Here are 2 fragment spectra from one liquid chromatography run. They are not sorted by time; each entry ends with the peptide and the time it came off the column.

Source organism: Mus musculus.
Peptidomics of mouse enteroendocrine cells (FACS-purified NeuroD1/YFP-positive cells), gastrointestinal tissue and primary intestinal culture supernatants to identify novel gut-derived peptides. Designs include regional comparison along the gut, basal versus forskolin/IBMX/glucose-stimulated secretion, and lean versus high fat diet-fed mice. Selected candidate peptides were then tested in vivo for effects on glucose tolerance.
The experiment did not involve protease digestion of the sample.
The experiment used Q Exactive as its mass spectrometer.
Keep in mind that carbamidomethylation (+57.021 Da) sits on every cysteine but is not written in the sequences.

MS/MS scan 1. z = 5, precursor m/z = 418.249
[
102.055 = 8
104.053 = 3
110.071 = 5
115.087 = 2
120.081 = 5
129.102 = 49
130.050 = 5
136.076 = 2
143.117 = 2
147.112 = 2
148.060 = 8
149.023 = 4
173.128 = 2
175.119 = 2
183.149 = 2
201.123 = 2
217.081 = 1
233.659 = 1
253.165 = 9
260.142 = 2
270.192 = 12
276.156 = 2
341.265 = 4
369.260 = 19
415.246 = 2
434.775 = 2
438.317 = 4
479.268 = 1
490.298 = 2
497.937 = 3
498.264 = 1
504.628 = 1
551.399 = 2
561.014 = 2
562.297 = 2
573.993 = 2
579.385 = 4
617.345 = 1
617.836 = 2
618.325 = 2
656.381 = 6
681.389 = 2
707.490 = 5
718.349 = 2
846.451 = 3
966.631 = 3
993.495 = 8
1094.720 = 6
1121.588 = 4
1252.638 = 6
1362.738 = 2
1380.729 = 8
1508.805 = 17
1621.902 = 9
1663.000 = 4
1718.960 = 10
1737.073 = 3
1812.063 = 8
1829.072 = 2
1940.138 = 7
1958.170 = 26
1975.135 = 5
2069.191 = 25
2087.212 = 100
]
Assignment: IRVPLKKMKSIRETMKE
Confidence: confident, 99%
Matched peaks:
  102.055 Imm-E
  104.053 Imm-M
  130.050 y1-18
  148.060 y1
  233.659 b4(2+)
  253.165 b2-17
  270.192 b2
  276.156 y2
  341.265 a3
  369.260 b3
  561.014 b14(3+)
  707.490 b6
  966.631 b8
  993.495 y8
  1094.720 b9
  1121.588 y9
  1252.638 y10
  1380.729 y11
  1508.805 y12
  1621.902 y13
  1663.000 b14-18
  1718.960 y14
  1812.063 b15
  1940.138 b16
  2087.212 parent
Elution time: 34.0 minutes

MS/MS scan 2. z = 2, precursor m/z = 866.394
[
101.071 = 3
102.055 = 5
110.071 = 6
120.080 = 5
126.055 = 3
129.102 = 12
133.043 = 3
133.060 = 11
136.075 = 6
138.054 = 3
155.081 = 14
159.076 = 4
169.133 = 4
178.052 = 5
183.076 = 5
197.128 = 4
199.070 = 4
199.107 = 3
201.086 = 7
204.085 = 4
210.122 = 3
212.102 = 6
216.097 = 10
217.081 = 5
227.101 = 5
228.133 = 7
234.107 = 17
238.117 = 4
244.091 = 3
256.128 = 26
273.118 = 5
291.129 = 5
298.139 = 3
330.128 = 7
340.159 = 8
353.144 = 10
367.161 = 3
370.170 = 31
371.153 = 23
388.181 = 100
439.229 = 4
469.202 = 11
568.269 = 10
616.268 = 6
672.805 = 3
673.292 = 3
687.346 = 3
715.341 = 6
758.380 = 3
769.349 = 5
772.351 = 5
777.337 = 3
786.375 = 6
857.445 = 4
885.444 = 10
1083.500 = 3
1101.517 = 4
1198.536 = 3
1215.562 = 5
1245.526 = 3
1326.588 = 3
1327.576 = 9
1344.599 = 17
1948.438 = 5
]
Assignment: VPNQEFGLSENEPGTN
Confidence: confident, 99%
Matched peaks:
  101.071 Imm-Q
  102.055 Imm-E
  120.080 Imm-F
  133.060 y1
  155.081 internal PG
  159.076 internal GT
  169.133 a2
  197.128 b2
  199.107 internal EP-28
  212.102 internal PN
  216.097 y2-18
  217.081 y2-17
  227.101 internal EP
  234.107 y2
  238.117 internal PGT-18
  244.091 internal EN
  256.128 internal PGT
  273.118 y3-18
  291.129 y3
  340.159 internal PNQ
  370.170 y4-18
  371.153 y4-17
  388.181 y4
  439.229 b4
  469.202 internal PNQE
  568.269 b5
  616.268 internal PNQEF
  673.292 internal PNQEFG
  687.346 a6
  715.341 b6
  857.445 a8
  885.444 b8
  1083.500 b10-18
  1101.517 b10
  1198.536 b11-17
  1215.562 b11
  1326.588 b12-18
  1327.576 b12-17
  1344.599 b12
Elution time: 51.1 minutes